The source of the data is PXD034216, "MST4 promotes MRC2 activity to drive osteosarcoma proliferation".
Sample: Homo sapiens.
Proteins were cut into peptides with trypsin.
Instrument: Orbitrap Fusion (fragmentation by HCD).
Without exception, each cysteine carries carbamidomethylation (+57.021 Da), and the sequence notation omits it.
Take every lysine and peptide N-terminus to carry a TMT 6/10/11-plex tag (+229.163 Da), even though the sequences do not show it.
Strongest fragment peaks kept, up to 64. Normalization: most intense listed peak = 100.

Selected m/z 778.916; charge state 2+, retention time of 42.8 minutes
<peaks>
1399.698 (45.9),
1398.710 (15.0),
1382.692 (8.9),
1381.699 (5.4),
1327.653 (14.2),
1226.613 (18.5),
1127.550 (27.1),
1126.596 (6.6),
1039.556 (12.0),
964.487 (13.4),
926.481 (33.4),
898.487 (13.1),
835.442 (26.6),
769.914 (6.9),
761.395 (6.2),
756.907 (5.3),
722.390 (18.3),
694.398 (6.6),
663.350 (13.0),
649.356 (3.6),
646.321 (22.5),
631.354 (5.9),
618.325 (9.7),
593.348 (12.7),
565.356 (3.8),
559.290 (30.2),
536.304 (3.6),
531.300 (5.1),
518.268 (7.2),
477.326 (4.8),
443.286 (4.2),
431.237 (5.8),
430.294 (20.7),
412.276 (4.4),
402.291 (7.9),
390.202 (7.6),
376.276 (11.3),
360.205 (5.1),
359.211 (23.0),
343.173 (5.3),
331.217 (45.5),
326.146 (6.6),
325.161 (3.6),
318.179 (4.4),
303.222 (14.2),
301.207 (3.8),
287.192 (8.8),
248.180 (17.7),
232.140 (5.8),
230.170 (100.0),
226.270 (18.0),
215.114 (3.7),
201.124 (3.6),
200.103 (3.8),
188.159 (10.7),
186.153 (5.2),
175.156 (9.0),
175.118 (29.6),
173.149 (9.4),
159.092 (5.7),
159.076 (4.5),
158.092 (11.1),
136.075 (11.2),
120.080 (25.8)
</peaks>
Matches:
  TVYEGFISAQGR [near certain]
Theoretical neutral mass: 1555.8197 Da
Share of listed intensity explained: 59%
Bonds covered: 10 of 11
Source protein: E3 ubiquitin-protein ligase FANCL (FANCL, Q9NW38)
Position in protein: 23-34
Taxon: Homo sapiens
Order not shown by the fragments: G5-F6
Annotated peaks:
- 175.118: y1
- 232.140: y2
- 360.205: y3
- 431.237: y4
- 518.268: y5
- 631.354: y6
- 835.442: y8
- 964.487: y9
- 1127.550: y10
- 1226.613: y11
- 331.217: b1
- 593.348: b3
- 722.390: b4
- 926.481: b6
- 1039.556: b7
- 1126.596: b8
- 158.092: y1-17
- 215.114: y2-17
- 343.173: y3-17
- 412.276: b2-18
- 761.395: b5-18
- 303.222: a1
- 402.291: a2
- 565.356: a3
- 694.398: a4
- 898.487: a6
- 769.914: p-18^2
- 159.076: int SA
- 200.103: int AQ
- 201.124: int IS
- 318.179: int GFI
- 120.080: immonium F
- 136.075: immonium Y
- 230.170: tag ion